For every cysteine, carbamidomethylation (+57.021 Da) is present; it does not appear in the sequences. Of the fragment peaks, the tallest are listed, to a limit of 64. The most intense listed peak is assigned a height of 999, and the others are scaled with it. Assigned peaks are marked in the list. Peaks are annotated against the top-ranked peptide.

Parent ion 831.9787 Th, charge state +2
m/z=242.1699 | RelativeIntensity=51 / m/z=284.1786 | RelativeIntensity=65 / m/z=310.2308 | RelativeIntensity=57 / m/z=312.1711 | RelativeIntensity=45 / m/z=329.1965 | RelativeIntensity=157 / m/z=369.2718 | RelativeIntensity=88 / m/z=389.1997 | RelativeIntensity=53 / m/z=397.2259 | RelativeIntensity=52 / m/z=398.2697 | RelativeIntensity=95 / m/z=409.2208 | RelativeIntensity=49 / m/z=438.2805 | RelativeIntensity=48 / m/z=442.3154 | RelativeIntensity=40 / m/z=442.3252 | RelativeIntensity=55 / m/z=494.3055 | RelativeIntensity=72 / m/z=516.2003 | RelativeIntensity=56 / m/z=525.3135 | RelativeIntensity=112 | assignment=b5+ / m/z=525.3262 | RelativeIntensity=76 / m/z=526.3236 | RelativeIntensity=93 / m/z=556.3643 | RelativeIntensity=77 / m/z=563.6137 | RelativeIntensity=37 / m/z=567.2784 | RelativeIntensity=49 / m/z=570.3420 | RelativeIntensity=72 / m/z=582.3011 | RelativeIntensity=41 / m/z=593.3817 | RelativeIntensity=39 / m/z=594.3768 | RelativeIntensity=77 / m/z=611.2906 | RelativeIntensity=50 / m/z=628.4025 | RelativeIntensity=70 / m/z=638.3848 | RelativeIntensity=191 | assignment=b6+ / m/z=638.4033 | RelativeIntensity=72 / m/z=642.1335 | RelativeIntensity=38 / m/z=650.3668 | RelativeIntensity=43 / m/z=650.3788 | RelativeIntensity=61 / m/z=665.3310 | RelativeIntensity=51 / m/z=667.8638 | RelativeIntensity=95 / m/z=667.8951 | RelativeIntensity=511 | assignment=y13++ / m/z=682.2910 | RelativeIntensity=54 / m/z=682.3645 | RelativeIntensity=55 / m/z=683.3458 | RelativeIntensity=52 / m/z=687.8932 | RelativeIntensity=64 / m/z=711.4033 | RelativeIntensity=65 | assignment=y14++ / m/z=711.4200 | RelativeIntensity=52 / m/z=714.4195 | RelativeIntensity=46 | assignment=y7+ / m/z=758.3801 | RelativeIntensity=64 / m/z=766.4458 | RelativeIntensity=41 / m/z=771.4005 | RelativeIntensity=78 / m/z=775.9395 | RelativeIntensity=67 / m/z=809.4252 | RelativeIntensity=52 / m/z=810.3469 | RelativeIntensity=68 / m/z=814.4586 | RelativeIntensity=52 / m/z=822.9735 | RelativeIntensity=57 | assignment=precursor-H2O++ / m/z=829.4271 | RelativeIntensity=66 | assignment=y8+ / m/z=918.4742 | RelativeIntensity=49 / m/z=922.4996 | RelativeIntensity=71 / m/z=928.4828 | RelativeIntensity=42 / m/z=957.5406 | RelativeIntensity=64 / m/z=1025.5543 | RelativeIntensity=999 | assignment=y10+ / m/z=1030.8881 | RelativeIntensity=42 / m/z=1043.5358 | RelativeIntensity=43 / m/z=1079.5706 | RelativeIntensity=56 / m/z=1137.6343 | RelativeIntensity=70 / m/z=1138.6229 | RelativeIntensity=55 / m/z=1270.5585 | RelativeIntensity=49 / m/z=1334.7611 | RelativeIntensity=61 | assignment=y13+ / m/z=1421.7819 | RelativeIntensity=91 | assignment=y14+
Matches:
#1 LQSPVLPVDSANVPVK - 0.90
Mods: none
Formula: C75H127N19O23
Precursor error: +4.6 ppm
Protein: Acrosomal protein KIAA1210 (Kiaa1210, E9Q0C6)
Stretches of unproven order: L1-Q2, P4-V5, P7-V8, S10-K16

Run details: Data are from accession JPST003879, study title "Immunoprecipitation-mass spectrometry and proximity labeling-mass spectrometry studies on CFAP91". Sample source (organism): Mus musculus. Conditions of this sample: method: nanoLC-MS/MS, timsTOF Pro. The protease here was trypsin.